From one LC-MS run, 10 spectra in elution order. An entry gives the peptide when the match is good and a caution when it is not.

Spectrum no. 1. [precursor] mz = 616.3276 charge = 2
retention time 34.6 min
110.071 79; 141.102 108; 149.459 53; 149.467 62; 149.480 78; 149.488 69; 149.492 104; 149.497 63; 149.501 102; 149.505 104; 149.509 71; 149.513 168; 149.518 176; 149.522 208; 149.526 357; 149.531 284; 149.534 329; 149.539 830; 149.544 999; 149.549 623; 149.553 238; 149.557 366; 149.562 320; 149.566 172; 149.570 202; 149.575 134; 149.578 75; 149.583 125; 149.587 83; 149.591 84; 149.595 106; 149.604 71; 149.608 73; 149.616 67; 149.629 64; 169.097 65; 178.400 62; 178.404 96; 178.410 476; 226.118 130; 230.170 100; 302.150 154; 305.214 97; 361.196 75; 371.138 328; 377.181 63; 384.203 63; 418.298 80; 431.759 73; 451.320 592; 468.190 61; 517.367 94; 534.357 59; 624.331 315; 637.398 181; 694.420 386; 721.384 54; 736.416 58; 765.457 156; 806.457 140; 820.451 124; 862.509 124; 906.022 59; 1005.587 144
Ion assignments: no assignments
Interpretation: unknown
Measured neutral mass: 1230.641 Da

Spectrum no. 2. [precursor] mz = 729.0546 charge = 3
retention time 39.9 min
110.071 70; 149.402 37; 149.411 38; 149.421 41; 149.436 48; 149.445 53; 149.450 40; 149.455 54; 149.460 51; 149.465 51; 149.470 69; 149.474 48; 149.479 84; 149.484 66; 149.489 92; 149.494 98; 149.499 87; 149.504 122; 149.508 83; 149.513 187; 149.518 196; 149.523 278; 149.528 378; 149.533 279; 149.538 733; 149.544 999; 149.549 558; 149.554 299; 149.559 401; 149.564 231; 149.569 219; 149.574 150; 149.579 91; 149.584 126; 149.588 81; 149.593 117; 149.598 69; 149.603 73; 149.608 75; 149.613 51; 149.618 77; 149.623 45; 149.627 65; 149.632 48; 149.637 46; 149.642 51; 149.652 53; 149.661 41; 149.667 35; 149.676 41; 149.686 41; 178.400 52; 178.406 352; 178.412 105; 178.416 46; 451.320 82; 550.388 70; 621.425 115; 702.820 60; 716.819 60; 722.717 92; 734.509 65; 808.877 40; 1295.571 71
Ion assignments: no assignments
Interpretation: no peptide assigned
Measured neutral mass: 2184.142 Da

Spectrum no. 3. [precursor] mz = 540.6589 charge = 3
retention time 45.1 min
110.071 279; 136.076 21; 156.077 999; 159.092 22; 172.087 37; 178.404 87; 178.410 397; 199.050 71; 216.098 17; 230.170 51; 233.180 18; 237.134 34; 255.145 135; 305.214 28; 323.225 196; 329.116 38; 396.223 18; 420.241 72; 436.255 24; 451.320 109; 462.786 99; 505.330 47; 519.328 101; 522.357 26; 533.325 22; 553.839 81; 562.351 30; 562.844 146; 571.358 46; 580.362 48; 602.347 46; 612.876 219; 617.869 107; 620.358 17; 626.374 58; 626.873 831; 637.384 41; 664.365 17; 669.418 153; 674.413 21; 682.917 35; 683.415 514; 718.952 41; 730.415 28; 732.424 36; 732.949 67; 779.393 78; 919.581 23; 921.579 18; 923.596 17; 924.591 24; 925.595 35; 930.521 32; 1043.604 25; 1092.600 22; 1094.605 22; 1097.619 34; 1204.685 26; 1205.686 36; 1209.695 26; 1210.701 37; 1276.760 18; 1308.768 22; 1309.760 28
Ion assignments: no assignments
Interpretation: unknown
Measured neutral mass: 1618.955 Da

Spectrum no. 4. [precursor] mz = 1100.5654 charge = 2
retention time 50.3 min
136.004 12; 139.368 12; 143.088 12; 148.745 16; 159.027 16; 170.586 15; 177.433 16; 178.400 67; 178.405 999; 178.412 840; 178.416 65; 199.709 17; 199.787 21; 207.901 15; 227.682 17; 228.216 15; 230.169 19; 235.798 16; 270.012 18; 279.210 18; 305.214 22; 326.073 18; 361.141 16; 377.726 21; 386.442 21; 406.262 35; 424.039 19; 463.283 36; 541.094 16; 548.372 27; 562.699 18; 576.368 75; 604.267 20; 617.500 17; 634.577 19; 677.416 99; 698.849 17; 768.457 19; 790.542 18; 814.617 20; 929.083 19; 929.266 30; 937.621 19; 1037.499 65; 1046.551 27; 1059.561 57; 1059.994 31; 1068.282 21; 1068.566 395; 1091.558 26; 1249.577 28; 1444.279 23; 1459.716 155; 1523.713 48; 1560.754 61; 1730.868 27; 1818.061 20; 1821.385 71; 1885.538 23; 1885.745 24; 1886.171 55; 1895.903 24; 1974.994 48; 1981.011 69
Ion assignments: 305.214 whole tag, 406.262 b_1, 463.283 b_2, 548.372 a_3, 576.368 b_3, 677.416 b_4, 1037.499 y_11, 1068.566 precursor-CH4SO++, 1091.558 precursor-H2O++, 1249.577 y_13-CH4SO, 1459.716 y_15-CH4SO, 1523.713 y_15, 1560.754 y_16-CH4SO, 1730.868 y_18-CH4SO
Interpretation: [TMTpro]-TGLTPLM[Oxidation]EAASGGYAEVGR, low, 60% / something unlisted, low, 40%
Measured neutral mass: 2199.116 Da

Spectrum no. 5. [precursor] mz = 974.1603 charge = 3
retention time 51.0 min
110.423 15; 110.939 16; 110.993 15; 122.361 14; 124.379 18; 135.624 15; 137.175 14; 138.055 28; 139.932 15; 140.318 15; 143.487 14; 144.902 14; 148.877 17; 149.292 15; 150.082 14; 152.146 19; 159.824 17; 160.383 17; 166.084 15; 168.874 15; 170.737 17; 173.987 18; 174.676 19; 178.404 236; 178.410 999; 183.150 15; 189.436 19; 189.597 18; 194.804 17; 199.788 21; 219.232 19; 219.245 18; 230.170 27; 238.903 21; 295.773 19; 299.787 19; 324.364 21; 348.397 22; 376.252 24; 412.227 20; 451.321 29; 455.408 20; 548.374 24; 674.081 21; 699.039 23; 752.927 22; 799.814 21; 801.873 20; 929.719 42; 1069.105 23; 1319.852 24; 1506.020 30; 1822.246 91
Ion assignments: no assignments
Interpretation: no confident match
Measured neutral mass: 2919.459 Da

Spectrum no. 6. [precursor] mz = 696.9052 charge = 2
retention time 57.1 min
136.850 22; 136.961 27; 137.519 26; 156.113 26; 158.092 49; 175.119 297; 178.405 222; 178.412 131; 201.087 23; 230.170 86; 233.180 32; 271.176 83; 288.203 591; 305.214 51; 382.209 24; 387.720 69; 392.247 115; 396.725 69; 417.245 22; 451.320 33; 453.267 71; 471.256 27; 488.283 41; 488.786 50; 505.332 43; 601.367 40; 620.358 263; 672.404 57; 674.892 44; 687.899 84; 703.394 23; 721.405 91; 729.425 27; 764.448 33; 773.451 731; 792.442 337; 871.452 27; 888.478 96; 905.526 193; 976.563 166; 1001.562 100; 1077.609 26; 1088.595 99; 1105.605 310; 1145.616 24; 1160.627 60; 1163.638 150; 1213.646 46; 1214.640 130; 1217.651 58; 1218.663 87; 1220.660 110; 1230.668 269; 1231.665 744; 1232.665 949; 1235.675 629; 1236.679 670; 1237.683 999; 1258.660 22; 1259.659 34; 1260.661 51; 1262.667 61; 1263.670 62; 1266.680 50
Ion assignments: no assignments
Interpretation: not identified
Measured neutral mass: 1391.796 Da

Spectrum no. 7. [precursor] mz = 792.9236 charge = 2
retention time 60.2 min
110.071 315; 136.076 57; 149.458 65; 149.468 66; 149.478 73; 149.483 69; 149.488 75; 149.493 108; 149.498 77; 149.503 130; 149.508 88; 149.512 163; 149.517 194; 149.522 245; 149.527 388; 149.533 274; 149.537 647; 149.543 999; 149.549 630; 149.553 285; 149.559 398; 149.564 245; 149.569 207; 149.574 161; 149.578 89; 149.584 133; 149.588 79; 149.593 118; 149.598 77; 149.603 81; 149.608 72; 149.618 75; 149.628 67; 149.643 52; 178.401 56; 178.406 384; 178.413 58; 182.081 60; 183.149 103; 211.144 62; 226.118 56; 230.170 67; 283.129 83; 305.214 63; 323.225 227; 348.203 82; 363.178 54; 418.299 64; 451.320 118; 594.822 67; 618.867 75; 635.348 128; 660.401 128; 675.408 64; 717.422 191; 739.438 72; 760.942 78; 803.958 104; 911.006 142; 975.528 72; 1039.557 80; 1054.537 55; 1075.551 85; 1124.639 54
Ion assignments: no assignments
Interpretation: none found
Measured neutral mass: 1583.833 Da

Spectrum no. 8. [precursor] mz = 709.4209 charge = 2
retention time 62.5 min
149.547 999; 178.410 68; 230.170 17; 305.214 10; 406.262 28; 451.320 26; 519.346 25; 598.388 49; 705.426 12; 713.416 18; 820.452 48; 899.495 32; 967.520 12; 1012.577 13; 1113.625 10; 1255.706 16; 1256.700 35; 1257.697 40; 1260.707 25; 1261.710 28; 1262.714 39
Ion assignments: 305.214 whole tag, 406.262 b_1, 451.320 y_1, 519.346 b_2, 598.388 y_2, 820.452 b_5, 899.495 y_5, 967.520 b_6, 1012.577 y_6
Interpretation: [TMTpro]-TIM[Oxidation]PGFK[TMTpro], medium, 70% / something unlisted, very low, 30%
Measured neutral mass: 1416.827 Da

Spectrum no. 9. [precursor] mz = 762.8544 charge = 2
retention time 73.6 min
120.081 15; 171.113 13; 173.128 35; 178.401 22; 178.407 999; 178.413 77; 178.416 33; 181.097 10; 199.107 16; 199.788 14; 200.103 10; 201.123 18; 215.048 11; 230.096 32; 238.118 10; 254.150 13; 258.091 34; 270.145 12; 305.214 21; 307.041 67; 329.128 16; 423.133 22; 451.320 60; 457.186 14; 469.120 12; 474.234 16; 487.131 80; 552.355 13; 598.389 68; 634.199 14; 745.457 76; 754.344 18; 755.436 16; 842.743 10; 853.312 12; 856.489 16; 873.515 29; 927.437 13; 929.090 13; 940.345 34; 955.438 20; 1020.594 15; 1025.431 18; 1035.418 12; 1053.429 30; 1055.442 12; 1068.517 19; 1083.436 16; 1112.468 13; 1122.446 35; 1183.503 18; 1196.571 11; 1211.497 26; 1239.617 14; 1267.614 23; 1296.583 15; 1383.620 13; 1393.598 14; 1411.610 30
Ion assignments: no assignments
Interpretation: unknown
Measured neutral mass: 1523.694 Da

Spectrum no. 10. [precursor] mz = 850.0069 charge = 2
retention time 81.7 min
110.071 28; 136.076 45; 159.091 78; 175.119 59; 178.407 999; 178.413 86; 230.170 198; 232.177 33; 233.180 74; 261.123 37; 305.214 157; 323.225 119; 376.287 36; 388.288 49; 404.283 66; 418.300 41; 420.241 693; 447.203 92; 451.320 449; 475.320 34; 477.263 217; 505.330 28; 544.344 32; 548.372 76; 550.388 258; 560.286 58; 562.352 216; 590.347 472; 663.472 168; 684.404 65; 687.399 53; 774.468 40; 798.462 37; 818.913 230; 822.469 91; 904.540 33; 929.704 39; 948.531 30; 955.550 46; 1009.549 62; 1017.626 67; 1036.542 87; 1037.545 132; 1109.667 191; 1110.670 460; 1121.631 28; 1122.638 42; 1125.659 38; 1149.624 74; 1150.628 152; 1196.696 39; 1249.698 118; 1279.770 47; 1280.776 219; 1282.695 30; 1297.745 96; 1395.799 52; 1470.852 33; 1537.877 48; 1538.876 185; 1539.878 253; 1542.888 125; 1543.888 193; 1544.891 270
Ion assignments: no assignments
Interpretation: none found
Measured neutral mass: 1697.999 Da

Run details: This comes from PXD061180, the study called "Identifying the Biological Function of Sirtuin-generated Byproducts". The sample comes from Homo sapiens. Sample details: strain: HCT116; material: cell lysate; extract: soluble fraction after 48-58 °C heat gradient; multiplexed treatments: water control, O-acetyl-ADP-ribose, ADP-ribose, nicotinamide, NAD, AMP (1 mM each). Peptides were produced with trypsin as the protease. These are HCD spectra acquired on Orbitrap Fusion Lumos.